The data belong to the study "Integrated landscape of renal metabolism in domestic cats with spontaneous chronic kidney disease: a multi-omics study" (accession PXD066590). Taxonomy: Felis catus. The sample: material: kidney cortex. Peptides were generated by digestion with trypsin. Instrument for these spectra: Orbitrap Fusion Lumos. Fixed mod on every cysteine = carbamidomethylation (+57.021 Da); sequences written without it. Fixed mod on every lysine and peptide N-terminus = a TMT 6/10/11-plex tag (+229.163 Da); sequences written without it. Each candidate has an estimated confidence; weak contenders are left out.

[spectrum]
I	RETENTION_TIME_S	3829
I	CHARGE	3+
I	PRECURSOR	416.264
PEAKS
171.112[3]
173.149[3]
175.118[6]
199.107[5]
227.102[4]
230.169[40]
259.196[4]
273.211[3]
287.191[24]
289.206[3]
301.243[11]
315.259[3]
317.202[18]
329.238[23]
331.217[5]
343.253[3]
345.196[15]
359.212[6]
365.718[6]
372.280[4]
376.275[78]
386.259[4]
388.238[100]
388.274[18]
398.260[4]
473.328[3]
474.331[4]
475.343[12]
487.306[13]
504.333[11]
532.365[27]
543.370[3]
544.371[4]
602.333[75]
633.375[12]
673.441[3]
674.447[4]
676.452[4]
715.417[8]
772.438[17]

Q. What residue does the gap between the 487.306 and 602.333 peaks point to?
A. The residue mass of aspartate (D) is 115.027, which matches the gap of 115.027.

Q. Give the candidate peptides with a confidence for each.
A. VSADLGVK (0.99)

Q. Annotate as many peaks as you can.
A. int. LG (171.112), cleaved tag (230.169), a1 (301.243), b1 (329.238), y1 (376.275), a2 (388.274), b2-H2O (398.260), y2 (475.343), b3 (487.306), y3 (532.365), b4 (602.333), b5 (715.417), b6 (772.438)

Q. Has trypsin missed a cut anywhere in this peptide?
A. None present.

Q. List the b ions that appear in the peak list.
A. b1, b3, b4, b5 and b6.

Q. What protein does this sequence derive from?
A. Sepiapterin reductase (SPR, A0ABI7XKL8), residues 72 to 79.

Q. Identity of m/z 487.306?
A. The signal at m/z 487.306 is annotated b3: the first 3 residues (VSA), charge 1+.